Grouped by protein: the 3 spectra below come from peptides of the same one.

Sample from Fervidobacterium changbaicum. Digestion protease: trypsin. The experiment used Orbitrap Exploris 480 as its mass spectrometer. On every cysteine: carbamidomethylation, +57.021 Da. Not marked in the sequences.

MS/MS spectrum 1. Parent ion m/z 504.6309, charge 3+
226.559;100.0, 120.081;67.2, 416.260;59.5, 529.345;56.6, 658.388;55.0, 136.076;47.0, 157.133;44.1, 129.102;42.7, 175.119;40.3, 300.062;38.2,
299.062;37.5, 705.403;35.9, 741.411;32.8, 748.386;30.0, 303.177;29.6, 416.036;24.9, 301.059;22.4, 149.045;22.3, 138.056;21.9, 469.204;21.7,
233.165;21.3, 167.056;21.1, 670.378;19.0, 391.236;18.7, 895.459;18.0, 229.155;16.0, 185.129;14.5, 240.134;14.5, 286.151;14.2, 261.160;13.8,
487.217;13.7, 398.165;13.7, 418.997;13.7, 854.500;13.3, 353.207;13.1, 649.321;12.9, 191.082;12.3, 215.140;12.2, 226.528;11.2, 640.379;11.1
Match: ALEKVEALEIIQR, high, 99%
Peaks accounted for:
226.559;100.0 (unknown), 120.081;67.2 (unknown), 416.260;59.5 (y3), 529.345;56.6 (y4), 658.388;55.0 (y5), 136.076;47.0 (unknown), 157.133;44.1 (a2), 129.102;42.7 (unknown), 175.119;40.3 (y1), 300.062;38.2 (unknown),
299.062;37.5 (unknown), 705.403;35.9 (unknown), 741.411;32.8 (b7), 748.386;30.0 (unknown), 303.177;29.6 (y2), 416.036;24.9 (unknown), 301.059;22.4 (unknown), 149.045;22.3 (unknown), 138.056;21.9 (unknown), 469.204;21.7 (unknown),
233.165;21.3 (unknown), 167.056;21.1 (unknown), 670.378;19.0 (b6), 391.236;18.7 (unknown), 895.459;18.0 (unknown), 229.155;16.0 (unknown), 185.129;14.5 (b2), 240.134;14.5 (unknown), 286.151;14.2 (y2-17), 261.160;13.8 (unknown),
487.217;13.7 (unknown), 398.165;13.7 (unknown), 418.997;13.7 (unknown), 854.500;13.3 (b8), 353.207;13.1 (unknown), 649.321;12.9 (unknown), 191.082;12.3 (unknown), 215.140;12.2 (unknown), 226.528;11.2 (unknown), 640.379;11.1 (y5-18)

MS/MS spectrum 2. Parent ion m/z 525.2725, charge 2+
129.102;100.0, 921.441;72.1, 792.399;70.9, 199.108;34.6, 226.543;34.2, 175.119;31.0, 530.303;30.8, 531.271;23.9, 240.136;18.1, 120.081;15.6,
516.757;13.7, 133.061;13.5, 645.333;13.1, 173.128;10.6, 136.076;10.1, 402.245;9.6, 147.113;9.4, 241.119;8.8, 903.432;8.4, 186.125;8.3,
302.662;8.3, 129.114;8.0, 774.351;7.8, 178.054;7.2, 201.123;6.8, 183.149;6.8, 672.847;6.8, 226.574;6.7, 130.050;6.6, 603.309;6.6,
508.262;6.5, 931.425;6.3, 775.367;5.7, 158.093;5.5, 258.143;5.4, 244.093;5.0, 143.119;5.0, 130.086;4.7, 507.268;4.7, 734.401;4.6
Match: KEFDQINR, high, 99%
Peaks accounted for:
129.102;100.0 (unknown), 921.441;72.1 (y7), 792.399;70.9 (y6), 199.108;34.6 (unknown), 226.543;34.2 (unknown), 175.119;31.0 (y1), 530.303;30.8 (y4), 531.271;23.9 (unknown), 240.136;18.1 (b2-18), 120.081;15.6 (imm. F),
516.757;13.7 (parent-17^2+), 133.061;13.5 (unknown), 645.333;13.1 (y5), 173.128;10.6 (unknown), 136.076;10.1 (unknown), 402.245;9.6 (y3), 147.113;9.4 (unknown), 241.119;8.8 (b2-17), 903.432;8.4 (y7-18), 186.125;8.3 (unknown),
302.662;8.3 (unknown), 129.114;8.0 (imm. R), 774.351;7.8 (unknown), 178.054;7.2 (unknown), 201.123;6.8 (unknown), 183.149;6.8 (unknown), 672.847;6.8 (unknown), 226.574;6.7 (unknown), 130.050;6.6 (unknown), 603.309;6.6 (unknown),
508.262;6.5 (unknown), 931.425;6.3 (unknown), 775.367;5.7 (y6-17), 158.093;5.5 (y1-17), 258.143;5.4 (b2), 244.093;5.0 (int DQ), 143.119;5.0 (unknown), 130.086;4.7 (unknown), 507.268;4.7 (unknown), 734.401;4.6 (unknown)

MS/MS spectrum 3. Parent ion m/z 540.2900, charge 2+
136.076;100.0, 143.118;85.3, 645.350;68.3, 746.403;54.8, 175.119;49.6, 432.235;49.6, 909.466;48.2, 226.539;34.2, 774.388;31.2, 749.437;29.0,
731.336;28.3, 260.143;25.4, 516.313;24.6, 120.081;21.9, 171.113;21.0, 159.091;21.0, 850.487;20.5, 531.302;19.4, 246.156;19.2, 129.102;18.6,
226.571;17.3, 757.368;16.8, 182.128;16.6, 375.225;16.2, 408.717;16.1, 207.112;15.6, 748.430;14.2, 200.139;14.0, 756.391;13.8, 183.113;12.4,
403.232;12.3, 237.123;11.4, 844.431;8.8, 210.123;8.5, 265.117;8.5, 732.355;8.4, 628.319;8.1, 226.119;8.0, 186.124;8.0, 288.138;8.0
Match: GIYTEIVER, high, 99%
Peaks accounted for:
136.076;100.0 (imm. Y), 143.118;85.3 (a2), 645.350;68.3 (y5), 746.403;54.8 (y6), 175.119;49.6 (y1), 432.235;49.6 (unknown), 909.466;48.2 (y7), 226.539;34.2 (unknown), 774.388;31.2 (unknown), 749.437;29.0 (unknown),
731.336;28.3 (unknown), 260.143;25.4 (unknown), 516.313;24.6 (y4), 120.081;21.9 (unknown), 171.113;21.0 (b2), 159.091;21.0 (unknown), 850.487;20.5 (unknown), 531.302;19.4 (unknown), 246.156;19.2 (unknown), 129.102;18.6 (unknown),
226.571;17.3 (unknown), 757.368;16.8 (unknown), 182.128;16.6 (unknown), 375.225;16.2 (unknown), 408.717;16.1 (unknown), 207.112;15.6 (unknown), 748.430;14.2 (unknown), 200.139;14.0 (unknown), 756.391;13.8 (unknown), 183.113;12.4 (unknown),
403.232;12.3 (y3), 237.123;11.4 (int YT-28), 844.431;8.8 (unknown), 210.123;8.5 (unknown), 265.117;8.5 (int YT), 732.355;8.4 (unknown), 628.319;8.1 (unknown), 226.119;8.0 (unknown), 186.124;8.0 (unknown), 288.138;8.0 (unknown)

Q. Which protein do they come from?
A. ABC transporter ATP-binding protein (CBS1_03220, A0ABX5QUZ8).

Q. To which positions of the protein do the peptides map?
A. KEFDQINR (235-242), ALEKVEALEIIQR (459-471), GIYTEIVER (475-483).

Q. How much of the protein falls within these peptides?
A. They account for 30 of the protein's 592 residues (5%).